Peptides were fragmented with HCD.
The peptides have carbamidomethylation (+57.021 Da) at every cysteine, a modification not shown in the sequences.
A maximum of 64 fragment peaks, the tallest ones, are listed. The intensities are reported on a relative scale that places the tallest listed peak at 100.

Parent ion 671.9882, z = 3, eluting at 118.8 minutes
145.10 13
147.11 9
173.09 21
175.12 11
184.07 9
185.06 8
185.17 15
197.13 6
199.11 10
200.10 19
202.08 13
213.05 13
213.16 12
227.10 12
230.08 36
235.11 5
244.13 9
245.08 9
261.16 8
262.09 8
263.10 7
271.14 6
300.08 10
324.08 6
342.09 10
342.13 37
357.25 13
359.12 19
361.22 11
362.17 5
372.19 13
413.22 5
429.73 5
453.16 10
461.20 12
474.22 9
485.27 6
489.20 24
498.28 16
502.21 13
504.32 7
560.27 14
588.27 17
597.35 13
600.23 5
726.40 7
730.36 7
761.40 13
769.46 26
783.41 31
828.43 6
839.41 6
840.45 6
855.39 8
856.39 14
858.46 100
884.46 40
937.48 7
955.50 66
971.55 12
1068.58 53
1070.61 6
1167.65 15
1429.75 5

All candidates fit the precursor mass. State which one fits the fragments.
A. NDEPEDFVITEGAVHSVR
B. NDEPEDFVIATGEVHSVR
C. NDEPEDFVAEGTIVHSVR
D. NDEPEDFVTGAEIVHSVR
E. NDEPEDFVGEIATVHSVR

Candidate B, NDEPEDFVIATGEVHSVR. The b and y ion matches total 11 for A, 14 for B, 10 for C, 10 for D and 10 for E.

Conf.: confident
What each peak is:
ion	m/z
y1	175.12
y3	361.22
y4	498.28
y5	597.35
y6	726.40
y7	783.41
y8	884.46
y9	955.50
y10	1068.58
y11	1167.65
y13	1429.75
y15++	828.43
b2	230.08
b3	359.12
y9-H2O	937.48
b2-NH3	213.05
b3-NH3	342.09
a2	202.08
int DEP	342.13
int DFV	362.17
int PEDF	489.20
int PEDFV	588.27